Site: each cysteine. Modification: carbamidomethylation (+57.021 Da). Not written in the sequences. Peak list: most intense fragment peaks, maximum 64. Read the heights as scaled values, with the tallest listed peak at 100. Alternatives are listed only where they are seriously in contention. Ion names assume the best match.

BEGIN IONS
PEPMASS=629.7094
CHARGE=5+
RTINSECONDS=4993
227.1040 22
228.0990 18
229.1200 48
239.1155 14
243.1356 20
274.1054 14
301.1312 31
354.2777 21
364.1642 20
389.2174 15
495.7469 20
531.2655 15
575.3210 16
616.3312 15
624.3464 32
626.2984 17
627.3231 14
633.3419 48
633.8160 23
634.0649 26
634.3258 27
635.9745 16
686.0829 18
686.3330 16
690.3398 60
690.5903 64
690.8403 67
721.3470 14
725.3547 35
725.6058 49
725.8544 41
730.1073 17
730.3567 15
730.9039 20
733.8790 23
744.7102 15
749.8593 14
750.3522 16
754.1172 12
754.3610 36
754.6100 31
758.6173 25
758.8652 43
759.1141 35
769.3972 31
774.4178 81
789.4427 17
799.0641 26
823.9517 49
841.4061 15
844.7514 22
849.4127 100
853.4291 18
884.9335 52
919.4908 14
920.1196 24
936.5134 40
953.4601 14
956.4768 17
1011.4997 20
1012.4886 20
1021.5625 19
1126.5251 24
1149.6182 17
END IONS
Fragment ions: 229.1200 -> b2, 274.1054 -> internal DGT, 364.1642 -> internal PEH, 389.2174 -> y4, 575.3210 -> y10 2+, 626.2984 -> precursor-NH3 5+, 633.3419 -> y6, 635.9745 -> y17 3+, 733.8790 -> y13 2+, 744.7102 -> y20 3+, 750.3522 -> b7, 769.3972 -> y14 2+, 789.4427 -> y7, 799.0641 -> y21 3+, 844.7514 -> y22 3+, 849.4127 -> y15 2+, 884.9335 -> y16 2+, 919.4908 -> y8-NH3, 920.1196 -> y24 3+, 936.5134 -> y8, 953.4601 -> y17 2+, 1012.4886 -> b9, 1149.6182 -> y10
Assignment: LDGTPEHYVINHACATSENVFRPFGQGK (almost certain, 99%)
PTMs: only the fixed ones
Precursor error: +7.1 ppm
Matched intensity: 35%
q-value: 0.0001

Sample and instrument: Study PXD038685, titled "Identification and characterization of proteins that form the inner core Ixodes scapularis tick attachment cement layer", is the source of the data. The study's record names Ixodes scapularis and Oryctolagus cuniculus. Conditions of this sample: extract: urea protein extract, trypsin digest. Protease for the digest: trypsin. The instrument in this experiment was Q Exactive HF.